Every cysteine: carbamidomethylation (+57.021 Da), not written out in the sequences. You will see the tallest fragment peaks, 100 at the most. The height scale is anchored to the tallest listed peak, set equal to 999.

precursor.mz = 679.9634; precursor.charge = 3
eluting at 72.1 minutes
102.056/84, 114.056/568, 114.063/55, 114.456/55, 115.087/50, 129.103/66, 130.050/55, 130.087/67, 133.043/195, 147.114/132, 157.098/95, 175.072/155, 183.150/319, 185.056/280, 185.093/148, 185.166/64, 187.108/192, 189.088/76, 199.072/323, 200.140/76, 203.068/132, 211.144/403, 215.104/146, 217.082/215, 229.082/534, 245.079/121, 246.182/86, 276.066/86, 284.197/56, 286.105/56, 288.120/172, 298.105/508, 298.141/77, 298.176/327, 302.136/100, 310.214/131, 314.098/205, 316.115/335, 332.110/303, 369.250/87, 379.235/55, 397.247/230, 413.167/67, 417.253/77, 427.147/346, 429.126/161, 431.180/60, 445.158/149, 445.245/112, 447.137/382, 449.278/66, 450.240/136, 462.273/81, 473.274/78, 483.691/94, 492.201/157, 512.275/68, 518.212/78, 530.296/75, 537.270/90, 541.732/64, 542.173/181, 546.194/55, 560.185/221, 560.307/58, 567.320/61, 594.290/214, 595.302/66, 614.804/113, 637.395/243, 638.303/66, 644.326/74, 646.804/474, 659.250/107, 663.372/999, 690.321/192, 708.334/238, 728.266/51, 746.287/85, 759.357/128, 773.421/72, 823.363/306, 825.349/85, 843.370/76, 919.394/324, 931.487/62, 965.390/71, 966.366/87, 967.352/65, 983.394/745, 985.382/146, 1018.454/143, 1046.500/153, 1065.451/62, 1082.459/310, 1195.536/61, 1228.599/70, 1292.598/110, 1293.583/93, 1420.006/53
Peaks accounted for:
* 983.394 = y9
* 114.056 = b1
* 229.082 = b2
* 298.105 = b3-H2O
* 646.804 = y12 2+
* 211.144 = internal PL
* 447.137 = internal DSED
* 427.147 = b4-H2O
* 316.115 = b3
* 298.176 = internal SPL
* 919.394 = y9-CH4SO
* 199.072 = internal SE-H2O
* 183.150 = internal PL-CO
* 1082.459 = y10
* 823.363 = y8
* 332.110 = internal DSE
* 185.056 = internal DS-H2O
* 708.334 = y7
* 397.247 = internal VSPL
* 560.185 = b5
* 217.082 = internal SE
* 594.290 = y6
* 314.098 = internal DSE-H2O
* 133.043 = C(cam) immonium
* 187.108 = internal VS
* 690.321 = y13 2+
* 542.173 = b5-H2O
* 288.120 = a3
* 492.201 = y9 2+
* 175.072 = internal DS-CO
* 445.158 = b4
* 185.093 = internal SP
* 215.104 = internal DV
* 450.240 = y4
* 147.114 = y1
* 203.068 = internal DS
* 310.214 = internal PLV
* 245.079 = internal ED
* 614.804 = y12-CH4SO 2+
* 1292.598 = y12
* 659.250 = b6
* 302.136 = internal DVS
* 157.098 = internal SP-CO
* 483.691 = y9-NH3 2+
* 537.270 = y5
* 966.366 = y9-NH3
* 276.066 = internal CD
* 246.182 = y2
* 746.287 = b7
* 102.056 = E immonium
* 473.274 = y5-CH4SO
* 189.088 = internal SE-CO
* 530.296 = y6-CH4SO
* 965.390 = y9-H2O
* 1228.599 = y12-CH4SO
* 130.087 = y1-NH3
* 129.103 = y1-H2O
* 541.732 = y10 2+
* 1195.536 = y11
* 431.180 = internal SEDV
Candidate sequences:
  (+42.01)-ADSEDVSPLVCDNGSGM(+15.99)VK (very high)
Mods: acetylation on the N-terminus and oxidation on M17
Chemical formula: C81H132N22O35S2
Theoretical neutral mass: 2036.8667 Da
Precursor mass error: +0.8 ppm
Explained intensity: 74%
Bond coverage: 17 of 18
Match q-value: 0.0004

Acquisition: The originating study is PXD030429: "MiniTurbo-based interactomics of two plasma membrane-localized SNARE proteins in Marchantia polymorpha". The sample was obtained from Marchantia polymorpha. Proteins were digested with trypsin. Measured on Q Exactive (HCD).